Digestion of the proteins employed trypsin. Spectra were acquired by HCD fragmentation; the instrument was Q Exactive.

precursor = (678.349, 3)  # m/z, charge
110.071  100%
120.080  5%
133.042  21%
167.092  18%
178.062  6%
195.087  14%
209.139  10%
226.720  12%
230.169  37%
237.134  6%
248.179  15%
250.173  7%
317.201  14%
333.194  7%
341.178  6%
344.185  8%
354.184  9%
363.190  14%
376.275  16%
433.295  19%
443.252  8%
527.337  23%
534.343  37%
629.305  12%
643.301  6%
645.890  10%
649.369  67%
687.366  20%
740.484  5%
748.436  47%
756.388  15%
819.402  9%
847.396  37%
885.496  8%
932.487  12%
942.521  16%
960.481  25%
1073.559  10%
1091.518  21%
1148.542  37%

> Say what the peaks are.
376.275 is y1; 433.295 is y2; 534.343 is y3; 649.369 is y4; 748.436 is y5; 885.496 is y6; 443.252 is y6^2; 942.521 is y7; 1073.559 is y8; 317.201 is b1; 527.337 is b3; 687.366 is b4; 847.396 is b5; 960.481 is b6; 1091.518 is b7; 1148.542 is b8; 643.301 is b9^2; 819.402 is a5; 932.487 is a6; 167.092 is internal-GH-28; 195.087 is internal-GH; 209.139 is internal-HV-28; 237.134 is internal-HV; 110.071 is imm H; 133.042 is imm C(cam); 230.169 is intact tag

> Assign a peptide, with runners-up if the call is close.
(tmt)-SPIC(cam)C(cam)IMGHVDTGK(tmt) (very strong, 99%)

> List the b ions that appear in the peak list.
b1, b3, b4, b5, b6, b7, b8 and b9.

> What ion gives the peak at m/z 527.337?
m/z 527.337 is b3: the first 3 residues (SPI), charge 1+.

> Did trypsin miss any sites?
No site was missed.

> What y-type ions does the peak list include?
y1, y2, y3, y4, y5, y6, y7 and y8.